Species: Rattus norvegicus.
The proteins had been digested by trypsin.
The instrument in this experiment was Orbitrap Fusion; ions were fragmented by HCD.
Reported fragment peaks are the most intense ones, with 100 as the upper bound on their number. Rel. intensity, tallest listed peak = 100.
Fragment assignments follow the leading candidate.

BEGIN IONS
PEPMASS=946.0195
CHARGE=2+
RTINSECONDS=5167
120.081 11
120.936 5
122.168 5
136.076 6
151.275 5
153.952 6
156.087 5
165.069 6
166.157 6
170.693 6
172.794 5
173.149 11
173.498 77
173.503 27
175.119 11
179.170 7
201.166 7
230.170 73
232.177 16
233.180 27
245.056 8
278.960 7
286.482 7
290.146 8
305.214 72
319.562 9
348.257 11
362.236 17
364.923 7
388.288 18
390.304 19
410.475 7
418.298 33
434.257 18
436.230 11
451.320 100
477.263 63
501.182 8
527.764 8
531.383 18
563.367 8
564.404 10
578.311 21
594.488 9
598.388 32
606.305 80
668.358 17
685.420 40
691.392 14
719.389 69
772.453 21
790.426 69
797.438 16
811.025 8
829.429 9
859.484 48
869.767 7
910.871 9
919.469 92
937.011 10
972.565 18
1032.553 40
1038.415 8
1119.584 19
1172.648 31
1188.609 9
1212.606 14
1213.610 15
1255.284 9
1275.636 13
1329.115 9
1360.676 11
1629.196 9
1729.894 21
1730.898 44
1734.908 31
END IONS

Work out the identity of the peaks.
451.32  y1
598.39  y2
685.42  y3
772.45  y4
859.48  y5
972.57  y6
1172.65  y8
362.24  b1
477.26  b2
606.31  b3
719.39  b4
790.43  b5
919.47  b6
1032.55  b7
1119.58  b8
1188.61  b9-H2O
1275.64  b10-H2O
578.31  a3
691.39  a4
937.01  p-H2O^2+
120.08  F immonium
305.21  whole tag

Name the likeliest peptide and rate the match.
(tmtpro)-GDELAELSSSFK(tmtpro)
Assignment confidence: 0.99
Next best: nothing close

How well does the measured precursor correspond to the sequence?
Using the theoretical m/z of 946.0189, one obtains an error of +0.7 ppm.

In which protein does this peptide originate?
Spectrin repeat containing nuclear envelope protein 1 (Syne1, A0ABK0LEP2), residues 1194 to 1205; number of other genes with the same peptide: 2.

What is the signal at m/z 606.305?
At m/z 606.305: b3, corresponding to the first 3 residues (GDE), charge 1+.

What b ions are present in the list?
b1, b2, b3, b4, b5, b6, b7 and b8.